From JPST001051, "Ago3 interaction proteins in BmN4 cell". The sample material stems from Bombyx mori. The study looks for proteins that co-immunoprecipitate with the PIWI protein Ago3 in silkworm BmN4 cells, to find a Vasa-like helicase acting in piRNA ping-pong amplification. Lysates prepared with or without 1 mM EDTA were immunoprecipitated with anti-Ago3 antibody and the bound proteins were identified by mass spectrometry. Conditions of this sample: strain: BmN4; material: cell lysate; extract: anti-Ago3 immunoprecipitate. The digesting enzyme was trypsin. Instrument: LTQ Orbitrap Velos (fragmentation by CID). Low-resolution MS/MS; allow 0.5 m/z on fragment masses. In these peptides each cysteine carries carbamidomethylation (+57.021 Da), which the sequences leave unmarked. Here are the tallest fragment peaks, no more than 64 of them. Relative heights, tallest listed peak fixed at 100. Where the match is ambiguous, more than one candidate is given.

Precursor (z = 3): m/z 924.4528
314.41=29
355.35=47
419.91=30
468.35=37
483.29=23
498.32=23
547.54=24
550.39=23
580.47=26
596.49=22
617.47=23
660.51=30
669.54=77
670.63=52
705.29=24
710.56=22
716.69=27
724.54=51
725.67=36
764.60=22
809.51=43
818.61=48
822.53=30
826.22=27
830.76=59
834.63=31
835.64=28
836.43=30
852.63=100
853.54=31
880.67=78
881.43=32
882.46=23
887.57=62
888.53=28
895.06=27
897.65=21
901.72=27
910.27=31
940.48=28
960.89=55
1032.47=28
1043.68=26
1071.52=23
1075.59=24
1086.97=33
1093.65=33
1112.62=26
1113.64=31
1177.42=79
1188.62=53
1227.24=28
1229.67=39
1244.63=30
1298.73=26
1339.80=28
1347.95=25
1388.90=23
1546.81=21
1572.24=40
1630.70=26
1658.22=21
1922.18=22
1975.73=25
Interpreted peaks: 669.54 -> y6, 550.39 -> y10^2, 960.89 -> y18^2, 468.35 -> b4, 596.49 -> b5, 724.54 -> b6, 852.63 -> b7, 1093.65 -> b10, 547.54 -> b10^2, 901.72 -> b16^2, 1177.42 -> b21^2, 834.63 -> b7-18, 1075.59 -> b10-18, 853.54 -> b7 iso1
Call: LPEQQQQPGSQGQEHETTVHIVGPF
Match confidence: medium, 75%
Measured neutral mass: 2770.337 Da